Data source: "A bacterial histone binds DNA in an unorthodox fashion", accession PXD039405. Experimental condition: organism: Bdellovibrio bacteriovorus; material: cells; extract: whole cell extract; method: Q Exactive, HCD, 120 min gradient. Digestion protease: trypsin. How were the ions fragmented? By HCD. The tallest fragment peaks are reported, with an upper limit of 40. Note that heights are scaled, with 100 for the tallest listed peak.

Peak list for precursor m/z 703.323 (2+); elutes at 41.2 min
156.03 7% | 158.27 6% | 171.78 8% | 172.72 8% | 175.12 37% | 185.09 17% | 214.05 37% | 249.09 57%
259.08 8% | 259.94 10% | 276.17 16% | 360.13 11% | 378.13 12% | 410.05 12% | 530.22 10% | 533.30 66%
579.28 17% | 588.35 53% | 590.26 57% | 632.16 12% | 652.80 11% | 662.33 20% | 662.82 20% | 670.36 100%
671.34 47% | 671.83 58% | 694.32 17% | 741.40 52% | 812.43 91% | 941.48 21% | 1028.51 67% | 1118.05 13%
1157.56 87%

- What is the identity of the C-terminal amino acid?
  R (arginine).

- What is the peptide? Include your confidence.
  TM(+15.99)ESEAAHGTVTR - confident, 99%

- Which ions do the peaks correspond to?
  {"175.12": "y1+", "276.17": "y2+", "533.30": "y5+", "670.36": "y6+", "741.40": "y7+", "812.43": "y8+", "941.48": "y9+", "1028.51": "y10+", "1157.56": "y11+", "579.28": "y11++", "652.80": "y12++", "249.09": "b2+", "378.13": "b3+", "185.09": "b2-CH4SO+", "360.13": "b3-H2O+", "694.32": "precursor-H2O++"}

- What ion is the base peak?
  The ion y6+ accounts for m/z 670.36: the last 6 residues (HGTVTR), charge 1+.

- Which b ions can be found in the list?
  b2 and b3.